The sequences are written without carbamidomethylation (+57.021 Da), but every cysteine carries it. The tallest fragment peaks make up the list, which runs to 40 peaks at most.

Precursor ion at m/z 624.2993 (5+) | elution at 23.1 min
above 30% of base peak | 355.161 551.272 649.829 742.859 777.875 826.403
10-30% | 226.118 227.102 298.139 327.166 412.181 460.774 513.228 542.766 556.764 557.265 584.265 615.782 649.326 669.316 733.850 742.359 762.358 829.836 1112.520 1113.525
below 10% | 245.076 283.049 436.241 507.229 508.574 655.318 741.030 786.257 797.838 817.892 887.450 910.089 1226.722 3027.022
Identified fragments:
- y7^2+, 436.241
- y11^2+, 649.326
- y13^2+ +GE, 742.359
- y14^2+ +A, 777.875
- y15^2+ +P, 826.403
- y15^3+, 551.272
- b2 +PE, 227.102
- b3 +A, 298.139
- b4 +N, 412.181
- b5 +T, 513.228
- b6 +A, 584.265
- b10^2+, 507.229
- b11 +V, 1112.520
- b11^2+, 556.764
- b14^2+ +PAG, 669.316
- b17^2+ +EPA, 817.892
- int(PAG), 226.118
- int(DE), 245.076
- int(PAGE), 355.161
- y11^2+ isotope, 649.829
- y13^2+ isotope, 742.859
- b11 isotope, 1113.525
Call: PEANTAGKDEVPAGEPAGEPAEERRPEGEK
Estimated probability: 0.90
Competing matches: none in contention
Elemental formula: C129H205N39O51; Theoretical neutral mass: 3116.4647 Da; Precursor error: -1.5 ppm; Share of listed intensity explained: 70%; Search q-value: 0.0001; Protein's organism: Sparus aurata; Observed mass: 3116.460 Da; Order taken from the database: P1-E2, G7-E10, P12-G14, G18-E19, P20-E23, R24-K30

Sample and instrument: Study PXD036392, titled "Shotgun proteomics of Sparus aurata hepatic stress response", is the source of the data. Source species: Sparus aurata. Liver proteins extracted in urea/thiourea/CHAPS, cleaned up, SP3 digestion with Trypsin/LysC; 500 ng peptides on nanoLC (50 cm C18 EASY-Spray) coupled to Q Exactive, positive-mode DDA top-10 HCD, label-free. Digestion was done with trypsin. The spectra were recorded on Q Exactive.